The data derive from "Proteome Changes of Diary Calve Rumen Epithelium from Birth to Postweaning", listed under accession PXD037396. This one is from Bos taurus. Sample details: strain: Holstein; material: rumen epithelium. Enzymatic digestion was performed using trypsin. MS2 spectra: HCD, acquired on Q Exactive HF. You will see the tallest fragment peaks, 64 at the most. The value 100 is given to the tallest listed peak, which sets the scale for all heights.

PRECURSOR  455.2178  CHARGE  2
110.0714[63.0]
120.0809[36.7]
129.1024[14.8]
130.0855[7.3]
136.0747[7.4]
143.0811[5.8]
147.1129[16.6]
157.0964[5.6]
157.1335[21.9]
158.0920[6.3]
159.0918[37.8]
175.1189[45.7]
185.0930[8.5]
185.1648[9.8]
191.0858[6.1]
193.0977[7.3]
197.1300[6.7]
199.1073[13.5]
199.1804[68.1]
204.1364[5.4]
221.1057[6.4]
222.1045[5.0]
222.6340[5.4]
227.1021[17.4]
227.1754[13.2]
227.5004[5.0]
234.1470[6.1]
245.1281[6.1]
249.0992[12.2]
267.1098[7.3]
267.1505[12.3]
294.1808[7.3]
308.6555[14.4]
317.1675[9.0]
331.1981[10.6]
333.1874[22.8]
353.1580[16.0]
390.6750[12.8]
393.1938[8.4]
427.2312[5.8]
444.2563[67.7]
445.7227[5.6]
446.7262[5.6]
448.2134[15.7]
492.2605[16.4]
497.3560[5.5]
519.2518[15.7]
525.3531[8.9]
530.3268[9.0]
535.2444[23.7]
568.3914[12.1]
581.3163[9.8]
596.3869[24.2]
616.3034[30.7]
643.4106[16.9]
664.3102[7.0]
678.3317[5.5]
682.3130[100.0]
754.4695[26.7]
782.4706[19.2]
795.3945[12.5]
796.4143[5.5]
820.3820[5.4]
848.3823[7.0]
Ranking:
#1 SGSWVMSR, 90%
Mods: none | Chemical formula: C38H60N12O12S | Precursor error: +4.0 ppm | Matched intensity: 12% | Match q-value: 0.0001 | Observed mass: 908.421 Da
Ions assigned:
175.1189	y(1)
159.0918	imm(W)
492.2605	y(4)
393.1938	y(3)
158.0920	y(1)-NH3
245.1281	y(2)-NH3
678.3317	y(5)
Probable co-eluting peptide: RVGIVAWHPTAR (3+), giving y(4) 444.2563, b(5) 525.3531, y(5) 581.3163, b(6) 596.3869, b(7) 782.4706